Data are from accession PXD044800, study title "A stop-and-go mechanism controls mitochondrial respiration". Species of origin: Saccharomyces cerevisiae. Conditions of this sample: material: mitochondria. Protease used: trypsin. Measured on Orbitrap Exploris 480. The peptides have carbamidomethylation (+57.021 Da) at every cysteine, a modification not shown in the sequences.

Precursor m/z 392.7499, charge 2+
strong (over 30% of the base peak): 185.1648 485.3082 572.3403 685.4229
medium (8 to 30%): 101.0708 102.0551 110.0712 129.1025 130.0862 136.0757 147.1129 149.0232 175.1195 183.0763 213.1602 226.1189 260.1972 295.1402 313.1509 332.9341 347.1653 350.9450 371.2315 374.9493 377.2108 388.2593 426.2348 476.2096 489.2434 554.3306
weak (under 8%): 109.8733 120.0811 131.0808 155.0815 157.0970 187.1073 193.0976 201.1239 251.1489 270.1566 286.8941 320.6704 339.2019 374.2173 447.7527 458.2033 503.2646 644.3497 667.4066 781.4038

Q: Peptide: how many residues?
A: 7 amino acid residues.

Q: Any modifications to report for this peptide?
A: Nope.

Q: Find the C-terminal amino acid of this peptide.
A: K, that is, lysine.

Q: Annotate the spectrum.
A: y1 147.11, y2 260.20, y3 388.26, y4 485.31, y5 572.34, y6 685.42, b2 213.16, y1-H2O 129.10, y1-NH3 130.09, y3-NH3 371.23, y5-H2O 554.33, a2 185.16, int. LS 201.12, int. PQ 226.12, int. SPQ-H2O 295.14, int. SPQ 313.15, int. PQL 339.20, int. LSPQ 426.23, Q immonium 101.07

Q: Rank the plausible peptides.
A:
1. VLSPQLK: 0.99